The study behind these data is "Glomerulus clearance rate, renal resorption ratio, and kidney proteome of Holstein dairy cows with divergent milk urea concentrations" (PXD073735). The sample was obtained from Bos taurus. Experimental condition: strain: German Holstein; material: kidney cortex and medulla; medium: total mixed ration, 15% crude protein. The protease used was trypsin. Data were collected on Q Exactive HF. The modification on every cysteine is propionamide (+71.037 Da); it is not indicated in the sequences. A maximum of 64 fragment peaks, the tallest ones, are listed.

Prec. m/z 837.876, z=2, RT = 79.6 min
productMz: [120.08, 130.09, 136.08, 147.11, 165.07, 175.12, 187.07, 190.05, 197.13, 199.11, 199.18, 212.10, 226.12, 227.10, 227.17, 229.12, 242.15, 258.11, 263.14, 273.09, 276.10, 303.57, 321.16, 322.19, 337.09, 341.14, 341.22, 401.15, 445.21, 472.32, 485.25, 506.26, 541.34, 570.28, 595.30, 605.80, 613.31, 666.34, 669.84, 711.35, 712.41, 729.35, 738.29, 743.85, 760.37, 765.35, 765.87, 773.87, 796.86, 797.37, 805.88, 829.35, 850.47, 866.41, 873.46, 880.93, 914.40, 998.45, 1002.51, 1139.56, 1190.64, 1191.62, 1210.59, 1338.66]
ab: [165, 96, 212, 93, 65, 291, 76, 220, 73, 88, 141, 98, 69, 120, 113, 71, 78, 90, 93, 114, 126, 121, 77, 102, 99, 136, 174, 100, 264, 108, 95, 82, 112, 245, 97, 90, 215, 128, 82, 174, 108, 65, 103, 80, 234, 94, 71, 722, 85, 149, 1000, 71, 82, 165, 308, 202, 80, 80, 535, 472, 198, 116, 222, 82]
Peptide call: [+42.0106]-M[+15.9949]M[+15.9949]QAHELFQYFR [0.99]
Modifications: acetylation on the N-terminus, oxidation on M1 and oxidation on M2 | Molecular formula: C75H107N19O21S2 | Calculated monoisotopic mass: 1673.7330 Da | Cleavages seen: 11 of 11 | Source protein: Long-chain-fatty-acid--CoA ligase (ACSL1, A0AAA9TPD6) | Location: 71-82 | Observed mass: 1673.737 Da
Marked peaks:
805.88: parent-CH4SO²⁺
1002.51: y7
1139.56: y8
873.46: y6
175.12: y1
570.28: y8²⁺
760.37: y5
1210.59: y9
190.05: b1
613.31: y4
136.08: immonium Y
120.08: immonium F
273.09: b2-CH4SO
738.29: b6-CH4SO
322.19: y2
401.15: b3-CH4SO
337.09: b2
485.25: y3
605.80: y9²⁺
669.84: y10²⁺
1338.66: y10
829.35: parent-NH3²⁺